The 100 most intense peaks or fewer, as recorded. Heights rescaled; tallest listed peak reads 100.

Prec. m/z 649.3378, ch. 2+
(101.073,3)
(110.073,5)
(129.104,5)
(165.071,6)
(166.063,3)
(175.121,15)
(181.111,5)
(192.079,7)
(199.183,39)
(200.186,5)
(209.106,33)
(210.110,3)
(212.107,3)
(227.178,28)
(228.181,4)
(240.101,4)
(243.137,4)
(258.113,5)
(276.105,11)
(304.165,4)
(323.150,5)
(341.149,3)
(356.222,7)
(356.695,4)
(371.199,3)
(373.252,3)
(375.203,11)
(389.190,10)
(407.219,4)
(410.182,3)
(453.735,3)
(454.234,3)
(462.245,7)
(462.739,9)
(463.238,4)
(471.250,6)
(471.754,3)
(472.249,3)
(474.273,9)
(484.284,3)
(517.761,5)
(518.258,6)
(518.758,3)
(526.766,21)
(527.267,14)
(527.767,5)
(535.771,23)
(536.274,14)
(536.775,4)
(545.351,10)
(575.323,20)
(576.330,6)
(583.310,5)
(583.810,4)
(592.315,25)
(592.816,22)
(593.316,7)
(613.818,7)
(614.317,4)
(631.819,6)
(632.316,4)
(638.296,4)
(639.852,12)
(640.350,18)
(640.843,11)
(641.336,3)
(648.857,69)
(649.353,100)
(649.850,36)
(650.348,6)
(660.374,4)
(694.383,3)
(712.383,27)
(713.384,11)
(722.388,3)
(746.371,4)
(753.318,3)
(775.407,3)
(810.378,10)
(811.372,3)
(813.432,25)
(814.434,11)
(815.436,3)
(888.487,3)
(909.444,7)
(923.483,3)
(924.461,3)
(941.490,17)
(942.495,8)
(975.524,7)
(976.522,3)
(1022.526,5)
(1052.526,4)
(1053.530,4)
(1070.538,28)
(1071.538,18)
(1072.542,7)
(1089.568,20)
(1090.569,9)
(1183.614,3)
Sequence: AHNSLDDLREK
Estimated probability: 99%
Chemical formula: C53H88N18O20
Share of listed intensity explained: 14%
Assignments: y4 (545.351); y5 (660.374); y6 (775.407); y7 (888.487); y8 (975.524); y9 (1089.568); y10++ (613.818); b2 (209.106); b3 (323.150); b4 (410.182); b6 (638.296); b7 (753.318); b9 (1022.526); y1-H2O (129.104); a2 (181.111); Imm-H (110.073); b2 13C (210.110); y10++ 13C (614.317); y8 13C (976.522); y9 13C (1090.569)
Probable second peptide in the scan: ILEQTHTVAER/2 at m/z 648.86, with y1 (175.121); b2 (227.178); y2 (304.165); b3 (356.222); y3 (375.203); y4 (474.273); b4 (484.284); y5 (575.323); y6 (712.383); b6 (722.388); y7 (813.432); y8 (941.490); y9 (1070.538); y10 (1183.614)

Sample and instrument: Experimental condition: material: bacterial cells; medium: meat simulation medium; time: exponential growth phase. The proteins underwent trypsin digestion. Acquisition details: instrument Q Exactive HF-X, fragmentation HCD.